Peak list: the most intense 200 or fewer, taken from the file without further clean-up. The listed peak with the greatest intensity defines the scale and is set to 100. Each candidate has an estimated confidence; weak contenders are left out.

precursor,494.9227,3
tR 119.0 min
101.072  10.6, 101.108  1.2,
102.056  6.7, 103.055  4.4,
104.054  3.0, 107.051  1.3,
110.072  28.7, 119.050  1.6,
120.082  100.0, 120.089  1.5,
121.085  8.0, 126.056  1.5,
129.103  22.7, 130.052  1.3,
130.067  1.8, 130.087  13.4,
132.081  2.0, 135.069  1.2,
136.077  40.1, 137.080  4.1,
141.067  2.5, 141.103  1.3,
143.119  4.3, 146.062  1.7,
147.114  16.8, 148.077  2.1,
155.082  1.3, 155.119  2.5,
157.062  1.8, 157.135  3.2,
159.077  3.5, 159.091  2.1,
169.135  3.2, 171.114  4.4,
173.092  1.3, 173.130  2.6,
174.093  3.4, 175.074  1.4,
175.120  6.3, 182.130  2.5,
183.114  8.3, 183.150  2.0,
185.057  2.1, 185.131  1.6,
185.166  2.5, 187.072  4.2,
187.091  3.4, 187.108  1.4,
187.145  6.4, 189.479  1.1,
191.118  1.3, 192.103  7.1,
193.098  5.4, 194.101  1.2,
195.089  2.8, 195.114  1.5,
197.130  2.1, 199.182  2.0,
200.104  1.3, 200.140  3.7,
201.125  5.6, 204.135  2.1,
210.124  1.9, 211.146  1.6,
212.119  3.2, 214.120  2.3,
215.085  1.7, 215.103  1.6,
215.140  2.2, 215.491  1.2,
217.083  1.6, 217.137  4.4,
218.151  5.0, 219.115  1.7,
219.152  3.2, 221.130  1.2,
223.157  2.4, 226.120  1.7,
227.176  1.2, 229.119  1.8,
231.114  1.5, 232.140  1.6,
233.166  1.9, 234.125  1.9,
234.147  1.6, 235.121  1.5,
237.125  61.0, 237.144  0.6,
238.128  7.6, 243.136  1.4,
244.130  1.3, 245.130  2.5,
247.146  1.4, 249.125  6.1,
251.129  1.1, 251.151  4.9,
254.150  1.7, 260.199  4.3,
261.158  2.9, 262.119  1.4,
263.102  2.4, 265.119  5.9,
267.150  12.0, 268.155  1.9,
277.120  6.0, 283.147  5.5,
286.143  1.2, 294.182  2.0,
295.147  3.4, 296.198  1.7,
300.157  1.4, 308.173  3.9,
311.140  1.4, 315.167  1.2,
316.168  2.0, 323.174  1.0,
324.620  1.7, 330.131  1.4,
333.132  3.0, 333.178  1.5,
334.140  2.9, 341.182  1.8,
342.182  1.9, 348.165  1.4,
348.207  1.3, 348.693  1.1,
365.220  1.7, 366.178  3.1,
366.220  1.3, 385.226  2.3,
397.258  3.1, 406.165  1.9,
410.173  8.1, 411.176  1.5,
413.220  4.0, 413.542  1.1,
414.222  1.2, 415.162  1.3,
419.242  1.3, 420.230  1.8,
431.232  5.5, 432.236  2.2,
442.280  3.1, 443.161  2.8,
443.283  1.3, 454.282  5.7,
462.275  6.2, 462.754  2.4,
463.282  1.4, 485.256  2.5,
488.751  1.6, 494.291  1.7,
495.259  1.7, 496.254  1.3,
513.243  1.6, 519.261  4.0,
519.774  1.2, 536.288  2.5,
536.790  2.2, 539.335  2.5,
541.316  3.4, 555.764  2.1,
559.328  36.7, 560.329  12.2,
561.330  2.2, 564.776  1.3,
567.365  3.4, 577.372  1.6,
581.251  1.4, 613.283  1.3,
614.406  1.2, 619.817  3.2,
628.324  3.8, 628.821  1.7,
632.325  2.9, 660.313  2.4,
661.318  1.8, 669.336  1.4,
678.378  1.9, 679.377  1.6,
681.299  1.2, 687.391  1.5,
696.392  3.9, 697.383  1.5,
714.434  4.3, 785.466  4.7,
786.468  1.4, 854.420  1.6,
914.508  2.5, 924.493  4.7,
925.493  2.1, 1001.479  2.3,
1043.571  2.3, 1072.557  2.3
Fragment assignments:
y1 +K	147.114
y2 +A	218.151
y3 +F	365.220
y3²⁺	183.114
y4 +P	462.275
y5 +P	559.328
y6 +H	696.392
y8 +DL	924.493
y8²⁺	462.754
y9²⁺ +F	536.288
b2 +TY	265.119
y1-H2O	129.103
y1-NH3	130.087
y2-H2O	200.140
y2-NH3	201.125
a2	237.125
int. FA-CO	191.118
int. PP	195.114
int. PF-CO	217.137
int. FA	219.115
int. LH-CO	223.157
int. DL	229.119
int. HP	235.121
int. PF	245.130
int. LH	251.151
int. FD	263.102
int. FF-CO	267.150
int. YF-CO	283.147
int. FF	295.147
int. YF	311.140
int. PFA	316.168
int. PPF	342.182
int. LHP	348.207
int. DLH	366.178
int. FFD	410.173
int. PPFA	413.220
imm. K	101.108
imm. H	110.072
imm. F	120.082
imm. Y	136.077
imm. F+i	121.085
imm. Y+i	137.080
a2+i	238.128
int. FF-CO+i	268.155
int. FFD+i	411.176
int. PPFA+i	414.222
y4+i	463.282
y9²⁺+i	536.790
y5+i	560.329
y5+2i	561.330
y8+i	925.493
Proposed sequence: TYFFDLHPPFAK (high, 99%)
Share of listed intensity explained: 59% | Bond coverage: 9 of 11 | Species: Candida albicans | Order not shown by the fragments: T1-Y2, D5-L6

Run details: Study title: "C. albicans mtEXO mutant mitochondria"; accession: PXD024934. The material is from Candida albicans. The sample: material: isolated mitochondria; extract: FASP trypsin digest. Proteolysis was carried out with trypsin. Mass spectrometer LTQ Orbitrap Elite, fragmentation HCD.